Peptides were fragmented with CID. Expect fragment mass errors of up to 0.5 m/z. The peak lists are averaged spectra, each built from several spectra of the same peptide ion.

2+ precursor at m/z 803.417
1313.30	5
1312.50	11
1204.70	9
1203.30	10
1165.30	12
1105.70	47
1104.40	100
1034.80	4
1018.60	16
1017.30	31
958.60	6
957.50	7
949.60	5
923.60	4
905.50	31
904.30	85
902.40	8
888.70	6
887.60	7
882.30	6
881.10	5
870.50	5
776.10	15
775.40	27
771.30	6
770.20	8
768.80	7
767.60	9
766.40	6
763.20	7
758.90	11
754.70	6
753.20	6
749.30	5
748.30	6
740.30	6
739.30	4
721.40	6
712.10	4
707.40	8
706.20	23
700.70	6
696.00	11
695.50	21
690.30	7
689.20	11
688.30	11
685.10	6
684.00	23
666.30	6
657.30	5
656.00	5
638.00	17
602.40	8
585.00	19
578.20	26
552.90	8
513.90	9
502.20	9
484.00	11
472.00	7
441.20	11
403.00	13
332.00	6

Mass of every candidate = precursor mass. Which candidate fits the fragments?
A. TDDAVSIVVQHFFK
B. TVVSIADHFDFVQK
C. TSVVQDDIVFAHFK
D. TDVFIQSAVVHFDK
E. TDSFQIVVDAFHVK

It is A, TDDAVSIVVQHFFK. Matching the b and y ions to the spectrum gives 18 for A, 2 for B, 7 for C, 3 for D and 4 for E.

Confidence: very strong, 99%
Peak labels:
332.00 b3
403.00 b4
441.20 y3
484.00 b5-H2O
502.20 b5
552.90 y9^2+
578.20 y4
602.40 y10^2+
638.00 y11^2+
688.30 y5-H2O
689.20 y5-NH3
690.30 y5-NH3 13C
695.50 y12^2+
706.20 y5
882.30 b9-H2O
904.30 y7
1017.30 y8
1104.40 y9
1165.30 b11
1203.30 y10
1312.50 b12
1313.30 b12 13C